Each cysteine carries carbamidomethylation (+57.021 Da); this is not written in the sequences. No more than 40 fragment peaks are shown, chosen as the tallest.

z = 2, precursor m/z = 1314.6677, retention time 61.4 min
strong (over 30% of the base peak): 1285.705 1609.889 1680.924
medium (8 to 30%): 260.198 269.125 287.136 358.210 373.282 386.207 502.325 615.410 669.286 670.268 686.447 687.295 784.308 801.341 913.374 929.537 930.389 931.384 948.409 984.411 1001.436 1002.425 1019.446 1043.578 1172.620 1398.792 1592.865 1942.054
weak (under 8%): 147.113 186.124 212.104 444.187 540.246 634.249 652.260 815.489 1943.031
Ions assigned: 147.113 = y1, 212.104 = internal PN, 260.198 = y2, 269.125 = b3-H2O, 287.136 = b3, 358.210 = a4, 373.282 = y3, 386.207 = b4, 502.325 = y4, 540.246 = b6-H2O, 615.410 = y5, 669.286 = b7-H2O, 670.268 = b7-NH3, 686.447 = y6, 687.295 = b7, 784.308 = b9-NH3, 801.341 = b9, 815.489 = y7, 929.537 = y8, 931.384 = b10-NH3, 948.409 = b10, 1001.436 = b11-H2O, 1002.425 = b11-NH3, 1019.446 = b11, 1043.578 = y9, 1172.620 = y10, 1285.705 = y11, 1398.792 = y12, 1592.865 = y14-NH3, 1609.889 = y14, 1680.924 = y15
Peptide call: ATNVGDEGGFAPNILENNEALELLK
Certainty: near certain, 99%
Modified residues: none
Formula: C114H182N30O41
Precursor mass error: +4.9 ppm
Bond coverage: 18 of 24
Protein match: Beta-enolase (ENO3, P13929)
Organism: Homo sapiens
Measured neutral mass: 2627.321 Da
Order not fixed by the main ion series: A1-N3, G5-E7, P12-N13

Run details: The material is from Homo sapiens. MS/MS fragmentation: HCD.